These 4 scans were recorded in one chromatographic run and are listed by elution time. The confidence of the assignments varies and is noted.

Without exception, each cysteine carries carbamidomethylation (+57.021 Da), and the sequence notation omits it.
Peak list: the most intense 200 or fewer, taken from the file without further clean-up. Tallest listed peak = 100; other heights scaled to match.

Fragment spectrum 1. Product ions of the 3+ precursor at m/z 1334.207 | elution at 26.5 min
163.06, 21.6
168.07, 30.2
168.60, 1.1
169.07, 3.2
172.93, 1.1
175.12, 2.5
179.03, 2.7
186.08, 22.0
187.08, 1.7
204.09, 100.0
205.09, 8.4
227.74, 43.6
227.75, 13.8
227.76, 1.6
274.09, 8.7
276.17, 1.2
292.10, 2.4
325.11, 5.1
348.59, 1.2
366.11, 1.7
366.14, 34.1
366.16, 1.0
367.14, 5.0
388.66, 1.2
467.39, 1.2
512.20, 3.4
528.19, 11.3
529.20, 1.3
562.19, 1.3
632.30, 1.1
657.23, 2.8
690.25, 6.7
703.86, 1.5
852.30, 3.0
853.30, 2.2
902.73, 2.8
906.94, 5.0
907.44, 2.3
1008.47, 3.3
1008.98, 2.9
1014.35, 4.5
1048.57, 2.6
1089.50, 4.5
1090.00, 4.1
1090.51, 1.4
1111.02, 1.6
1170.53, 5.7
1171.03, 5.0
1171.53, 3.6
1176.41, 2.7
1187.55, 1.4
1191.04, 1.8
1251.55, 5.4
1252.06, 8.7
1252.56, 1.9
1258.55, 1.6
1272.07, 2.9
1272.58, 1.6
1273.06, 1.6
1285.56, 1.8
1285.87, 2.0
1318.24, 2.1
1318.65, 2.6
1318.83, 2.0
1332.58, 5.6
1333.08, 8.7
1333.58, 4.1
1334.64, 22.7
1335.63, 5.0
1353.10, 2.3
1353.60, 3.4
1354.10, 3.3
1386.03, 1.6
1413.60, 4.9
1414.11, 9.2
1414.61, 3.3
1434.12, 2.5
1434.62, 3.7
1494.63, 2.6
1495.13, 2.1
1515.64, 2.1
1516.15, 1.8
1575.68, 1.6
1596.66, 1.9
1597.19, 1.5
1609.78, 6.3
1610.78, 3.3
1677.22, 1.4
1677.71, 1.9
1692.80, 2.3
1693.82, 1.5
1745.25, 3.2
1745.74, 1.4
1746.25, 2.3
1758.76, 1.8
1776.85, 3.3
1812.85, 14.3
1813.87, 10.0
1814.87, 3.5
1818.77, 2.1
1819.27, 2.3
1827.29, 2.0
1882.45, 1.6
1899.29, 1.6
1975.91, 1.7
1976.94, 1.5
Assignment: none found

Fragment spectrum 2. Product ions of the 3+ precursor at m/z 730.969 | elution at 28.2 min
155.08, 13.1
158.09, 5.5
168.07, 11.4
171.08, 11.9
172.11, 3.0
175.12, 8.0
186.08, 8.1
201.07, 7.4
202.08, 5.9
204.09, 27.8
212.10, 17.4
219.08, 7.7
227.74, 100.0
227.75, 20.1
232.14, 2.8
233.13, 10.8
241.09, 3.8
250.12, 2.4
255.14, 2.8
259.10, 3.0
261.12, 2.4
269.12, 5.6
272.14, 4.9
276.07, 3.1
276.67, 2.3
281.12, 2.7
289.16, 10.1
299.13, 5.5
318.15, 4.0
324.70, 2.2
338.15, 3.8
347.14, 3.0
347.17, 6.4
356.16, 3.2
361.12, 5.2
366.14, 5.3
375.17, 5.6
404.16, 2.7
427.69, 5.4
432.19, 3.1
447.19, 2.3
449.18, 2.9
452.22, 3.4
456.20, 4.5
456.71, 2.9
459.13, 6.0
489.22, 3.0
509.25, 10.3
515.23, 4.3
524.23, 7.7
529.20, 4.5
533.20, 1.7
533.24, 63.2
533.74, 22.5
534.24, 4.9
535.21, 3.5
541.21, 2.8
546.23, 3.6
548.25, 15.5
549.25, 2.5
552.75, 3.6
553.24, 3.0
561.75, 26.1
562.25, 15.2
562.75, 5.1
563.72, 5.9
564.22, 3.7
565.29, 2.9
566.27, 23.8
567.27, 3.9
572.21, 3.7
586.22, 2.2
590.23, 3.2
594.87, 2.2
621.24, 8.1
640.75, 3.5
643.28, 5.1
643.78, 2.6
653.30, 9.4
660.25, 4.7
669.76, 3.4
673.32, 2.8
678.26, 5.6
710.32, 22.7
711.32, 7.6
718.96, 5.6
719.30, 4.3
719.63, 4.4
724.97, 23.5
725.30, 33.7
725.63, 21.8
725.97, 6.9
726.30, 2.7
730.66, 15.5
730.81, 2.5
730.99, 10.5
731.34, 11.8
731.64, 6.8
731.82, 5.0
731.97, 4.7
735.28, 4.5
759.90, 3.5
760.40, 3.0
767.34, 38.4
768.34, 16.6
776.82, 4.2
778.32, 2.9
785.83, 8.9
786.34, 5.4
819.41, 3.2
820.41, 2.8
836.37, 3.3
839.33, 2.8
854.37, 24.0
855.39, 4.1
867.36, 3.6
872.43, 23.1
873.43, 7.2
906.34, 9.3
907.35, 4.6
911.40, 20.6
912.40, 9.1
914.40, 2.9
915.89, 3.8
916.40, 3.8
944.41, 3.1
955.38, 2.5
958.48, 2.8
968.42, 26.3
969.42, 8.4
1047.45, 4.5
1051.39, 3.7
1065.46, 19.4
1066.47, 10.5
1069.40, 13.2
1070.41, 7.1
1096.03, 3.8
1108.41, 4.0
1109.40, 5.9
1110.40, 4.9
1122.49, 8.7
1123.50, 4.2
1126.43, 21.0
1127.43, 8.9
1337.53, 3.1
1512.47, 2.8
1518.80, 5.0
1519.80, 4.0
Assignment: not identified

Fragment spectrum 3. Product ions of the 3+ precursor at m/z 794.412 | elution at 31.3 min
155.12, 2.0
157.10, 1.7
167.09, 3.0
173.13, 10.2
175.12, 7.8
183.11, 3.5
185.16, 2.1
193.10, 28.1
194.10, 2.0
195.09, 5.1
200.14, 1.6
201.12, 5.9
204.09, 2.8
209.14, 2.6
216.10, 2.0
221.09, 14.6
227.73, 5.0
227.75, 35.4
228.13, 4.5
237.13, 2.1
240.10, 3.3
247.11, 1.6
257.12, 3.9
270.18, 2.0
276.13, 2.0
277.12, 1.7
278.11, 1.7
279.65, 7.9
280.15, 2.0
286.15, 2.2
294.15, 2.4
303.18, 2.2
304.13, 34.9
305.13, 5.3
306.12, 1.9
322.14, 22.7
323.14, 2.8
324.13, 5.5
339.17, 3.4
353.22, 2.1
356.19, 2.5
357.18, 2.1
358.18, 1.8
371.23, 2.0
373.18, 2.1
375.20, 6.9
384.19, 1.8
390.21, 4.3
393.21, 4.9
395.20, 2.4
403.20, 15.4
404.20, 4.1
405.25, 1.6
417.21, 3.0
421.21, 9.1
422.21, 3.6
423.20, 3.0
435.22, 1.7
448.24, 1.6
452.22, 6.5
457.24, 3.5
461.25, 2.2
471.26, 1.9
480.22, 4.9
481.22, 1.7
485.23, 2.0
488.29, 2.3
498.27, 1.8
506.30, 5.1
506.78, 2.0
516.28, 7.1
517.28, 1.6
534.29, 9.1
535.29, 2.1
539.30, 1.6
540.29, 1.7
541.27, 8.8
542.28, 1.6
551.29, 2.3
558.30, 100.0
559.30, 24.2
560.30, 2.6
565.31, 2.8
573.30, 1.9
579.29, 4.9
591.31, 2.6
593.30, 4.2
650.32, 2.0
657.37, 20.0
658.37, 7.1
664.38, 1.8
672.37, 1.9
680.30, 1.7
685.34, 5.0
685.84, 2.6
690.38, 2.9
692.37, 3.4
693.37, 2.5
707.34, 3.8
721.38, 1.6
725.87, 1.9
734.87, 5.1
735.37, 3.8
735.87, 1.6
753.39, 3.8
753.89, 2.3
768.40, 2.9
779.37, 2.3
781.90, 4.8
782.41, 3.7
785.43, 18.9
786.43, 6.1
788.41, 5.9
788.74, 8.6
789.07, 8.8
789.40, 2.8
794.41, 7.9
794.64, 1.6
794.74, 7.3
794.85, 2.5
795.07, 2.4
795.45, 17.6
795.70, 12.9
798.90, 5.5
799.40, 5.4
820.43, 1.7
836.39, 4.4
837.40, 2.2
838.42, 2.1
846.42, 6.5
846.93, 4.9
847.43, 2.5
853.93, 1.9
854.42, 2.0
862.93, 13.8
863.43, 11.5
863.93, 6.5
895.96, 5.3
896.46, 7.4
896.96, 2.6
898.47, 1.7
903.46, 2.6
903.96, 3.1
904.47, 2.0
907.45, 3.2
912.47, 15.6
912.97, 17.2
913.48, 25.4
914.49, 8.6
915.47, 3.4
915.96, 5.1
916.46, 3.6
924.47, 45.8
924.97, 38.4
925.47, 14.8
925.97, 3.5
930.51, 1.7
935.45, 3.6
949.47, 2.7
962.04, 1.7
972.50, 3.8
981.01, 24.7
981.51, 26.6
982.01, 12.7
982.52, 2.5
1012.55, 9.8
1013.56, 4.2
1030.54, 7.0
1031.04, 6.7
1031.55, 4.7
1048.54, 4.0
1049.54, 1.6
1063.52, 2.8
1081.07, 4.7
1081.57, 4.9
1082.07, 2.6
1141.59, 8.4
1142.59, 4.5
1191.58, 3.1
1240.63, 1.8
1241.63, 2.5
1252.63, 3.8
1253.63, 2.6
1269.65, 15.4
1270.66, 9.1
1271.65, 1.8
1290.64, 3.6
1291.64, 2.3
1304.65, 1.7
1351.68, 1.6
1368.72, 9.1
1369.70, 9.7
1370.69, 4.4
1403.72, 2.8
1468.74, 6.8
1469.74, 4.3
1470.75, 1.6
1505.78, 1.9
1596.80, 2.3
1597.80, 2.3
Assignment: not identified

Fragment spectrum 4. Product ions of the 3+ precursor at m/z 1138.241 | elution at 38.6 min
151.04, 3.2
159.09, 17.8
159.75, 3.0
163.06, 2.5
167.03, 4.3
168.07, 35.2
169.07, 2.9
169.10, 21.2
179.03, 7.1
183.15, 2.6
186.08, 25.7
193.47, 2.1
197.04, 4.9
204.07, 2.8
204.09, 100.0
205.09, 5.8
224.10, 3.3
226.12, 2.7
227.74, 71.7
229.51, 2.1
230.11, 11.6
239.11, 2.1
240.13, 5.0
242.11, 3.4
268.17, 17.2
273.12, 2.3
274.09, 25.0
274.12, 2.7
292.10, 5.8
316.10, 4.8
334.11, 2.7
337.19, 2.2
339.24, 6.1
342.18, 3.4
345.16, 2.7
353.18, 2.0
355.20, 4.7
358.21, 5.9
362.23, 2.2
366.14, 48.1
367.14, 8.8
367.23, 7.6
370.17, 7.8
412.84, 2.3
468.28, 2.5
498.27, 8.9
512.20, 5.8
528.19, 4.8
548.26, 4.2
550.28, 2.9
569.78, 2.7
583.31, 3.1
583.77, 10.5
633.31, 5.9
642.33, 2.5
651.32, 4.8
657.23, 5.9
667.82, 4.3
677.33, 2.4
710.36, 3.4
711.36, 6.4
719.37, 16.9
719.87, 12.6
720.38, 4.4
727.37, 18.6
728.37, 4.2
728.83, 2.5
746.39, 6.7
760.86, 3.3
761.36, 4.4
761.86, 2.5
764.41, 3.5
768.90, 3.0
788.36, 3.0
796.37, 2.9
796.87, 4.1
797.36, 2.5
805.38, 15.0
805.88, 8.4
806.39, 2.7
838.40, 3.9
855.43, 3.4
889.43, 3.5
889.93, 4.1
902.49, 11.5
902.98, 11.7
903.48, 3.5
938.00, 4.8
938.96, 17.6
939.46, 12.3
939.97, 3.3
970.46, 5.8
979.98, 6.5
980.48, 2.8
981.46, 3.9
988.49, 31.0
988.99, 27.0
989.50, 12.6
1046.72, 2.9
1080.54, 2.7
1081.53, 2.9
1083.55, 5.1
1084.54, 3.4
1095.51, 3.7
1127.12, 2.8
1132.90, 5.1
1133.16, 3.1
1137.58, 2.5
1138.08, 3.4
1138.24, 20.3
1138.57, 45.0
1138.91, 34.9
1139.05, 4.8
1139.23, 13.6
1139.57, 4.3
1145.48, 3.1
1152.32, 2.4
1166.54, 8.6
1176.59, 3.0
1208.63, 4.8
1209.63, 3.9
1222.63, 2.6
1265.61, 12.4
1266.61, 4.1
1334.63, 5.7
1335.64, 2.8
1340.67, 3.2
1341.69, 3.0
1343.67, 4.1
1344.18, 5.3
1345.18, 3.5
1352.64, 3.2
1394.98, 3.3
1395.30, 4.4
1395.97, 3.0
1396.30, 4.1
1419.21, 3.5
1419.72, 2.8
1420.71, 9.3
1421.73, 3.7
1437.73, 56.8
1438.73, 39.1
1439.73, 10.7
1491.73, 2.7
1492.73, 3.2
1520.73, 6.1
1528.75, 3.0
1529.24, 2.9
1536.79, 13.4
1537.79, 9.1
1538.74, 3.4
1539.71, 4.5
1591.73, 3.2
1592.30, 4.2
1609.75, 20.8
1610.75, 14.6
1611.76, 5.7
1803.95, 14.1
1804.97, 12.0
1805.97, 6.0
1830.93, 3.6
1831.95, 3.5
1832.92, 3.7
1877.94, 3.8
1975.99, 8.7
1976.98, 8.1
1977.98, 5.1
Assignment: no confident match

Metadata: Tissue samples come in paired C and N pieces from nine donors (G2–G10), possibly cancer and adjacent normal tissue. Plasma and RB samples were processed in triplicate with additional pretreatment variants (SMSC, RPR). Protease for the digest: trypsin. Dissociation method: HCD.